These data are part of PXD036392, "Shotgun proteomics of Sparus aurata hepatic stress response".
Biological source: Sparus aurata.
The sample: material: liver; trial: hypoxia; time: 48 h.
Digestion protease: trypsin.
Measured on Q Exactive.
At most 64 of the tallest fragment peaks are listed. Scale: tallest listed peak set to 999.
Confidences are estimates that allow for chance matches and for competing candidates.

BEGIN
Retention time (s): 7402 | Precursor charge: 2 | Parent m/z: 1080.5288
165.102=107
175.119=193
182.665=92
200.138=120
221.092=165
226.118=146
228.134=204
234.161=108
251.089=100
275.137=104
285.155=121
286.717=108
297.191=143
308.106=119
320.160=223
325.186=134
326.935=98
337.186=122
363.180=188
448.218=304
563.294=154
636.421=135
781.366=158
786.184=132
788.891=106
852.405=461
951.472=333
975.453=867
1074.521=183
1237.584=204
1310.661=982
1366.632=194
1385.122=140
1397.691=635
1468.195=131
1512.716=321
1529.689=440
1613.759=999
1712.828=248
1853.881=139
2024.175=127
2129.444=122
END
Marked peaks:
y1 175.119
y5 563.294
y7 781.366
y8 852.405
y9 951.472
y12 1310.661
y13 1397.691
y14 1512.716
y15 1613.759
y16 1712.828
b2 221.092
b3 320.160
b4 448.218
internal-VQ-28 200.138
internal-VQ 228.134
internal-GVQ 285.155
Proposed peptide: YGVQVTDSPYVVASMGVMTR
How sure: 0.99
Modifications: none
Chemical formula: C94H150N24O30S2
Precursor error: +1.8 ppm
Intensity explained: 56%
Bonds covered: 12 of 19
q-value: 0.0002
Taxon: Sparus aurata
Order taken from the database: Y1-G2, P9-V11, S14-M15, G16-T19
Looks chimeric with: FC[Carbamidomethyl]PAGVYEYVPLETGDGMR [z=2] - b2 308.106, y3 363.180, y9 975.453, y10 1074.521, y11 1237.584, y12 1366.632, y13 1529.689, y17 1853.881